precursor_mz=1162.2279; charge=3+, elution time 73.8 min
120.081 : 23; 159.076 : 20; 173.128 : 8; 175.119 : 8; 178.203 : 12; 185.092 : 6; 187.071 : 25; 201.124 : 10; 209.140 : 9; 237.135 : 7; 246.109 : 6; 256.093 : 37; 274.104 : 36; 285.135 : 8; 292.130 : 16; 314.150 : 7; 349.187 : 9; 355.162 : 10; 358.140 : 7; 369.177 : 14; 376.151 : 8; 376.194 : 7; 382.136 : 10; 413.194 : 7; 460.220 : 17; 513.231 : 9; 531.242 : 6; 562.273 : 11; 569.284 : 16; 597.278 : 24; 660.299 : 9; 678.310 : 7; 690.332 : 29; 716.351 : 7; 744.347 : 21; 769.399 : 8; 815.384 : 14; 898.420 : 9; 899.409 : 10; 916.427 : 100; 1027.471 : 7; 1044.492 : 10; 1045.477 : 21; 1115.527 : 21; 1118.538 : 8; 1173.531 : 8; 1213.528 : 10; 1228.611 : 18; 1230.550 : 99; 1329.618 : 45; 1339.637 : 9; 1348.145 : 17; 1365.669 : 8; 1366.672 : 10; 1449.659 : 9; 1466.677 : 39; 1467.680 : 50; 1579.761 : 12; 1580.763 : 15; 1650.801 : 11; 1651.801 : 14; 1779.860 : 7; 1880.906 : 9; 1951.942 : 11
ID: DASLSGFLPSFQHFATQAIHVGQEPEQWNSR
Conf.: very strong
Modifications: none
Chemical formula: C156H226N44O48
Calculated monoisotopic mass: 3483.6596 Da
Intensity explained: 78%
Backbone bonds with an ion: 16 of 30
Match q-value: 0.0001
Assignments:
120.081 : 23 = imm F; 159.076 : 20 = a2; 173.128 : 8 = internal-SL-28; 175.119 : 8 = y1; 178.203 : 12 = unassigned; 185.092 : 6 = internal-PS; 187.071 : 25 = b2; 201.124 : 10 = internal-SL; 209.140 : 9 = internal-HV-28; 237.135 : 7 = internal-HV; 246.109 : 6 = a3; 256.093 : 37 = b3-18; 274.104 : 36 = b3; 285.135 : 8 = internal-HF; 292.130 : 16 = internal-SGF; 314.150 : 7 = unassigned; 349.187 : 9 = unassigned; 355.162 : 10 = internal-QEP; 358.140 : 7 = unassigned; 369.177 : 14 = b4-18; 376.151 : 8 = unassigned; 376.194 : 7 = y3; 382.136 : 10 = unassigned; 413.194 : 7 = internal-FQH; 460.220 : 17 = internal-PSFQ; 513.231 : 9 = b6-18; 531.242 : 6 = b6; 562.273 : 11 = y4; 569.284 : 16 = unassigned; 597.278 : 24 = internal-PSFQH; 660.299 : 9 = b7-18; 678.310 : 7 = b7; 690.332 : 29 = y5; 716.351 : 7 = unassigned; 744.347 : 21 = internal-PSFQHF; 769.399 : 8 = unassigned; 815.384 : 14 = unassigned; 898.420 : 9 = y7-18; 899.409 : 10 = y7-17; 916.427 : 100 = y7; 1027.471 : 7 = unassigned; 1044.492 : 10 = unassigned; 1045.477 : 21 = y8; 1115.527 : 21 = unassigned; 1118.538 : 8 = unassigned; 1173.531 : 8 = y9; 1213.528 : 10 = y10-17; 1228.611 : 18 = unassigned; 1230.550 : 99 = y10; 1329.618 : 45 = y11; 1339.637 : 9 = unassigned; 1348.145 : 17 = unassigned; 1365.669 : 8 = unassigned; 1366.672 : 10 = unassigned; 1449.659 : 9 = y12-17; 1466.677 : 39 = y12; 1467.680 : 50 = y12 M+1; 1579.761 : 12 = y13; 1580.763 : 15 = y13 M+1; 1650.801 : 11 = y14; 1651.801 : 14 = y14 M+1; 1779.860 : 7 = unassigned; 1880.906 : 9 = unassigned; 1951.942 : 11 = unassigned

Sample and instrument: Sample species: Mus musculus. Experimental condition: run type: fraction series; material: liver; genotype: Hlcs floxed; time: 24 h fasted; tmt mix: eGFP-injected control and iCre-injected Hlcs liver knockout; fraction: 6. Proteins were cut into peptides with trypsin. MS/MS on Orbitrap Fusion Lumos, fragmentation by HCD.